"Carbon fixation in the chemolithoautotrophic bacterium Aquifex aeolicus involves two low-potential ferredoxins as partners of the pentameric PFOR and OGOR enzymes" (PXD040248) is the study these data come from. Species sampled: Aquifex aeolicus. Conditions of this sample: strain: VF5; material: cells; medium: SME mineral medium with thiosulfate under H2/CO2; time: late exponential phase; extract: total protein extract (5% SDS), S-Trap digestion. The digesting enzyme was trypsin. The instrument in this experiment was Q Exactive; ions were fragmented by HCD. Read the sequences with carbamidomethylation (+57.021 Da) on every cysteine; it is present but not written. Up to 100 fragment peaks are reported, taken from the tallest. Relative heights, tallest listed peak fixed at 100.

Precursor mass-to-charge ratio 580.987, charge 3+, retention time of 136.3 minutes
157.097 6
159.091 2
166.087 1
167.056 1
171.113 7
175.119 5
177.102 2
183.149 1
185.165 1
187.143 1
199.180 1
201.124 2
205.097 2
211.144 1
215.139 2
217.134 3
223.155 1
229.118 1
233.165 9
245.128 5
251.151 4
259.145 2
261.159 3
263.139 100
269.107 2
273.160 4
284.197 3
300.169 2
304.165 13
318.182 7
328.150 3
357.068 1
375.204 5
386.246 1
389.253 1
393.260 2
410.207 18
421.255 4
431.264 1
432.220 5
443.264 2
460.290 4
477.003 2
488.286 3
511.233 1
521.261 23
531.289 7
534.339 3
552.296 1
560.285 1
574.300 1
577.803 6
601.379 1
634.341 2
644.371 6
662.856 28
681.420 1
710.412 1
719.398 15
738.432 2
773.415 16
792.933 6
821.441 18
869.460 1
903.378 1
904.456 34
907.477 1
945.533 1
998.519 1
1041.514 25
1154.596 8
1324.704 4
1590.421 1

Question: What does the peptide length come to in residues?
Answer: Number of residues: 15.

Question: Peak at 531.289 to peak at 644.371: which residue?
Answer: Gap of 113.082 observed, consistent with residue mass 113.084 for leucine or isoleucine (L/I).

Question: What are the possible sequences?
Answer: VGFLGLLHMEIVQER - very high, 99%

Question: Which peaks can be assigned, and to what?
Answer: 157.10 is b2; 171.11 is int. LG; 175.12 is y1; 177.10 is int. GF-CO; 205.10 is int. GF; 223.16 is int. LH-CO; 233.17 is int. FL-CO; 251.15 is int. LH; 261.16 is int. FL; 269.11 is int. HM; 284.20 is int. LGL; 304.17 is b3; 318.18 is int. GFL; 375.20 is int. GFLG; 421.26 is int. GLLH; 431.26 is int. FLGL; 432.22 is y3; 511.23 is int. LHME; 521.26 is y8²⁺; 531.29 is y4; 577.80 is y9²⁺; 634.34 is y10²⁺; 644.37 is y5; 662.86 is y11²⁺; 719.40 is b13²⁺; 773.42 is y6; 792.93 is y13²⁺; 821.44 is y14²⁺; 904.46 is y7; 1041.51 is y8; 1154.60 is y9; 1324.70 is y11

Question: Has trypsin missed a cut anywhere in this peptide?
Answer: Missed cleavages: none.

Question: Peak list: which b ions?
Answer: b2, b3 and b13.

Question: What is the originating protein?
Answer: Elongation factor 4 (lepA, O67618), residues 342 to 356.

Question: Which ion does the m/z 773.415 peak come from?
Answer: Peak at m/z 773.415, assigned y6: the last 6 residues (EIVQER), charge 1+.